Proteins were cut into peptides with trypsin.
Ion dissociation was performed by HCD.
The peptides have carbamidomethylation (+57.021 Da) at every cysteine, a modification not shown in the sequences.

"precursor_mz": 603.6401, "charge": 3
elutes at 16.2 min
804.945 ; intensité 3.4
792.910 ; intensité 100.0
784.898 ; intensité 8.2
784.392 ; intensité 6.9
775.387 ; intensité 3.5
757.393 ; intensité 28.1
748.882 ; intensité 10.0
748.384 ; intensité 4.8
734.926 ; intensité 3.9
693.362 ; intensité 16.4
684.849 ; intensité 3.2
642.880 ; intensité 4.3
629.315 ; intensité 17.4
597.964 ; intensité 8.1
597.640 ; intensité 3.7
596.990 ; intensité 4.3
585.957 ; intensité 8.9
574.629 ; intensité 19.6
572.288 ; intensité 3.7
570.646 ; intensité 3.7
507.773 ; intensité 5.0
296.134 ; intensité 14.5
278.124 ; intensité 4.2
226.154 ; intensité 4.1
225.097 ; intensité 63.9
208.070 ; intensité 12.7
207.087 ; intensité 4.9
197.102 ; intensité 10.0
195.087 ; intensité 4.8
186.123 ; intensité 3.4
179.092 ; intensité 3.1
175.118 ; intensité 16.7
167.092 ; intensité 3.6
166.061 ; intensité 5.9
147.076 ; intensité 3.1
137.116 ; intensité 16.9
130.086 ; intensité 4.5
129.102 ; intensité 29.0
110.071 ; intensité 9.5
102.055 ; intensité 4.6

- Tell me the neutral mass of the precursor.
  Subtract 1.00728 from the m/z and multiply the result by 3: 1807.898 Da.

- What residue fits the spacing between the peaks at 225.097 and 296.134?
  Delta = 71.037; match: alanine (A) (residue mass 71.037).

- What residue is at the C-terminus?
  Arginine, i.e. R.

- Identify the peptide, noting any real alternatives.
  SHAQKNENARQQLER
ID confidence: confident

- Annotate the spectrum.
  immonium E at 102.055, immonium H at 110.071, y1 at 175.118, a2 at 197.102, b2-18 at 207.087, b2 at 225.097, b3-18 at 278.124, b3 at 296.134, y8^2 at 507.773, y9^2 at 572.288, y14^3 at 574.629, p-18^3 at 597.640, p-17^3 at 597.964, y10^2 at 629.315, y11-17^2 at 684.849, y11^2 at 693.362, y12-18^2 at 748.384, y12-17^2 at 748.882, y12^2 at 757.393, y13-17^2 at 784.392, y13-17^2+i at 784.898, y13^2 at 792.910